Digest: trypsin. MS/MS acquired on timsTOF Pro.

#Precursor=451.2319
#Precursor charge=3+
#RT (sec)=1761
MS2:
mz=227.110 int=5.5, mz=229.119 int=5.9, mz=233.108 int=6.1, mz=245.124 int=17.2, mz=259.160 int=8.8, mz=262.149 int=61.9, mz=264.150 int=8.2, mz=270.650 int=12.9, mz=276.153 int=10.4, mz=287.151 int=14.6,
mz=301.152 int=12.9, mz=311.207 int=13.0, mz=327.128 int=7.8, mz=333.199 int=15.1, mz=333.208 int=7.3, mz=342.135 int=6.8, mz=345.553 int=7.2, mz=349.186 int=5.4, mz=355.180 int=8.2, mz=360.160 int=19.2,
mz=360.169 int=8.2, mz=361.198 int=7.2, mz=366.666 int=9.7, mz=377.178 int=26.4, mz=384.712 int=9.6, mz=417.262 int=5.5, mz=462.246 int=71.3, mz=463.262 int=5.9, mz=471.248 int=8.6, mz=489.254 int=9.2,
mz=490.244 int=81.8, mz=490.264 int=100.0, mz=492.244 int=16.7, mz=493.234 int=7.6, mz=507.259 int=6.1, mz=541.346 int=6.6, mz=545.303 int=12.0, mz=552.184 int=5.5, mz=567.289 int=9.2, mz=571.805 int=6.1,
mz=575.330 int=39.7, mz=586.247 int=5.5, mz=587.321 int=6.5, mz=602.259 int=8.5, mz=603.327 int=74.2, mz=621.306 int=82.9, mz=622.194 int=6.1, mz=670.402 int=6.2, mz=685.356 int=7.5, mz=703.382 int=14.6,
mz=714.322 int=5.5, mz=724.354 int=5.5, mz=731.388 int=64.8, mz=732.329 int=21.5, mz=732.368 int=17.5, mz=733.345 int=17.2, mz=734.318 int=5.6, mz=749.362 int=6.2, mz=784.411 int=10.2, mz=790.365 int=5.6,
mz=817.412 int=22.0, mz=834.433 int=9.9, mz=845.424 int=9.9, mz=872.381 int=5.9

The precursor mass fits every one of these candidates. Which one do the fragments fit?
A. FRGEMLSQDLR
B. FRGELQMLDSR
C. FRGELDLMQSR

B

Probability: 0.99
What each peak is: [(262.149, "y2"), (377.178, "y3"), (490.264, "y4"), (621.306, "y5"), (749.362, "y6"), (361.198, "b3"), (490.244, "b4"), (603.327, "b5"), (731.388, "b6"), (245.124, "y2-NH3"), (732.329, "y6-NH3"), (366.666, "y6-NH3(2+)"), (845.424, "y7-NH3"), (287.151, "b2-NH3"), (333.208, "a3"), (462.246, "a4"), (575.330, "a5"), (229.119, "int(LD)"), (360.160, "int(MLD)")]